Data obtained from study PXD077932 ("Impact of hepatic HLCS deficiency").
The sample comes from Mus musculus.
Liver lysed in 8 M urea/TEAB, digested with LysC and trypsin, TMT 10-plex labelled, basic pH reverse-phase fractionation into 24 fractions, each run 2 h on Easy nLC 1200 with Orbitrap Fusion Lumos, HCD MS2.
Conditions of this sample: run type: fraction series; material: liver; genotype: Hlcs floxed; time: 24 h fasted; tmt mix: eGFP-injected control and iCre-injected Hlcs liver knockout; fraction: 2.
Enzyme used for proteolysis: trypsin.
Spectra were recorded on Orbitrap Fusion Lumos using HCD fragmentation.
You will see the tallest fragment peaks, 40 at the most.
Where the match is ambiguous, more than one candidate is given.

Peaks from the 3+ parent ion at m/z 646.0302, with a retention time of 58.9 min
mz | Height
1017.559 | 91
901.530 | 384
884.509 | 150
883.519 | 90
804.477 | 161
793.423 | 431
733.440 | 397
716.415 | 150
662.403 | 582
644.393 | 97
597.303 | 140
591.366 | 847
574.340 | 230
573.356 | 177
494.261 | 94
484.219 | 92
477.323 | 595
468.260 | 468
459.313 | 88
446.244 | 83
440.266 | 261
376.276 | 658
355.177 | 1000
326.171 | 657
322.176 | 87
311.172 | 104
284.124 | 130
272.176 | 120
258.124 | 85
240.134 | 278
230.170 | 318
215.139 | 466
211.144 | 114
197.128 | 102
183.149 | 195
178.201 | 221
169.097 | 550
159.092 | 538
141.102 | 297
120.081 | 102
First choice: EIPAWIPLDPAAANTK[TMT6plex]
How sure: very high, 99%
Molecular formula: C87[13C]4H143N20[15N]O25 | Explained intensity: 87% | Cleavages seen: 8 of 15 | Species: Mus musculus | Measured neutral mass: 1935.069 Da
Explained peaks: y1 at 376.276; y2 at 477.323; y3 at 591.366; y4 at 662.403; y5 at 733.440; y6 at 804.477; y7 at 901.530; b5 at 597.303; y2-H2O at 459.313; y3-H2O at 573.356; y3-NH3 at 574.340; y4-H2O at 644.393; y5-NH3 at 716.415; y7-H2O at 883.519; y7-NH3 at 884.509; b3-H2O at 322.176; a2 at 215.139; int PA-CO at 141.102; int PA at 169.097; int IP-CO at 183.149; int IP at 211.144; int PAA at 240.134; int AW at 258.124; int DPA at 284.124; int PAAA at 311.172; int PLD at 326.171; int PAW at 355.177; int IPAW at 468.260; int PLDPA at 494.261; Imm-W at 159.092; tag ion at 230.170